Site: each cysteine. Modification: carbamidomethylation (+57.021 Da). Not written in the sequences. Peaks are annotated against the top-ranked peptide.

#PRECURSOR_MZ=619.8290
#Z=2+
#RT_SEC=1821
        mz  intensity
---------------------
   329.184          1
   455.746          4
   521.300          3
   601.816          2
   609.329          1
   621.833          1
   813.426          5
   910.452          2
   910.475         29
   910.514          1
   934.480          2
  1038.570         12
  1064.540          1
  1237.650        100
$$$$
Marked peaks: 329.184 b3, 455.746 y8 2+, 609.329 y5, 813.426 y7, 910.475 y8, 1038.570 y9, 1064.540 b10
Call: AEKPGFYSAIR [near certain, 99%]
Mods: none
Formula: C57H87N15O16
Cleavages seen: 5 of 10
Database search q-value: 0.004
Measured neutral mass: 1237.643 Da
Peptide ends: one end was not made by the enzyme
Residues the ladder does not order: A1-E2, G5-F6, Y7-I10

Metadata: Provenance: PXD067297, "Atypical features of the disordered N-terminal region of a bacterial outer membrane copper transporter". The sample material stems from Caulobacter vibrioides NA1000. Sample details: strain: NA1000; medium: PYE. Proteins were subjected to digestion with trypsin. Instrument for these spectra: timsTOF Pro.